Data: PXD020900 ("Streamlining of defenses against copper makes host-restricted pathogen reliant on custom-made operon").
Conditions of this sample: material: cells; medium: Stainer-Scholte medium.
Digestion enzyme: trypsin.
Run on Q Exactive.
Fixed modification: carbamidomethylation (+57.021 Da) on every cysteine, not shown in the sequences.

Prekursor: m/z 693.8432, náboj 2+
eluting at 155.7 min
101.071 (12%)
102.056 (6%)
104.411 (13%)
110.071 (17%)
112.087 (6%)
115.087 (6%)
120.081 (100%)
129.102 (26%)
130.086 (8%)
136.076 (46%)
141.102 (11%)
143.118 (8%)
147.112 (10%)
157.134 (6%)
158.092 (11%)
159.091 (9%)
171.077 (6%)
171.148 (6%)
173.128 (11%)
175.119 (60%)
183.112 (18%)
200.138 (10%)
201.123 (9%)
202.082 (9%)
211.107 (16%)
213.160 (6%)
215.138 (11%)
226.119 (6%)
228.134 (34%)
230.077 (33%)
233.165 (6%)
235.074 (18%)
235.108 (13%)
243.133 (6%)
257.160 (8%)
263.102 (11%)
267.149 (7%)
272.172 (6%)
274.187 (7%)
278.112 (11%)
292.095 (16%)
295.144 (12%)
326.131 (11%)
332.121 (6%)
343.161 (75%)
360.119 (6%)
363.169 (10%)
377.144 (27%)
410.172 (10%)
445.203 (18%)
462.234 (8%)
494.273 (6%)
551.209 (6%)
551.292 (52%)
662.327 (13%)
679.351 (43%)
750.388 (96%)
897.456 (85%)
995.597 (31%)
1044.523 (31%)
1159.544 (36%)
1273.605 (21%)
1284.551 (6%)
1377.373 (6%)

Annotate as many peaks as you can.
mz,ion
175.119,y1
274.187,y2
494.273,y4
551.292,y5
679.351,y6
750.388,y7
897.456,y8
1044.523,y9
1159.544,y10
1273.605,y11
228.134,b2
343.161,b3
158.092,y1-NH3
257.160,y2-NH3
662.327,y6-NH3
211.107,b2-NH3
326.131,b3-NH3
200.138,a2
202.082,ND-CO internal
230.077,ND internal
235.108,DF-CO internal
263.102,DF internal
267.149,FF-CO internal
278.112,GGY internal
295.144,FF internal
377.144,NDF internal
410.172,DFF internal
101.071,immonium Q
112.087,immonium R-NH3
120.081,immonium F
136.076,immonium Y

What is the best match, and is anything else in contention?
INDFFAQGGYVR (0.99)

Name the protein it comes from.
Receptor family ligand-binding protein (L490_3567, A0ABR4RJ93), residues 341 to 352.

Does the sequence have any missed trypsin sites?
Missed sites: 0.

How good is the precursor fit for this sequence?
A theoretical m/z of 693.8437 puts the error at -0.7 ppm.